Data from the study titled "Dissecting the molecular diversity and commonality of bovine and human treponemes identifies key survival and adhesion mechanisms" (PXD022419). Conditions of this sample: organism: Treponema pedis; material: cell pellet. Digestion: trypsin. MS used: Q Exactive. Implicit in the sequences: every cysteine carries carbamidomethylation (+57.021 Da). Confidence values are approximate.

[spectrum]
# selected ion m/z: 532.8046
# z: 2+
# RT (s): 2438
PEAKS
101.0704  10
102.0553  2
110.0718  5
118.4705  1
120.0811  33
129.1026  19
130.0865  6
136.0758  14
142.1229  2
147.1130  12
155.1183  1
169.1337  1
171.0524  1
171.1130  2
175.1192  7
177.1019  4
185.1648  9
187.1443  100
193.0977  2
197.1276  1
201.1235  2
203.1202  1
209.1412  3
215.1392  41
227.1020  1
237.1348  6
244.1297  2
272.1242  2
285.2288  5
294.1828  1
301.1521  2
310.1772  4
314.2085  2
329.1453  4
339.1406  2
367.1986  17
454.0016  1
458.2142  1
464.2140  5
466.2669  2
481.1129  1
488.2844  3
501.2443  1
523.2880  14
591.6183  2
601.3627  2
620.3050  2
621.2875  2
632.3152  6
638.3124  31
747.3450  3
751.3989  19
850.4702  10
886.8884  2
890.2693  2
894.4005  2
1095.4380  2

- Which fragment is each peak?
  147.1130 y1 +K, 310.1772 y2 +Y, 367.1986 y3 +G, 466.2669 y4 +V, 523.2880 y5 +G, 638.3124 y6 +N(deam), 751.3989 y7 +I, 850.4702 y8 +V, 215.1392 b2 +TL, 314.2085 b3 +V, 129.1026 y1-H2O, 130.0865 y1-NH3, 621.2875 y6-NH3, 197.1276 b2-H2O, 187.1443 a2, 272.1242 internal N(deam)GV, 329.1453 internal N(deam)GVG, 136.0758 immonium Y

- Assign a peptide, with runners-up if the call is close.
  TLVIN(deam)GVGYK
Conf.: near certain, 99%
Competing matches: nothing close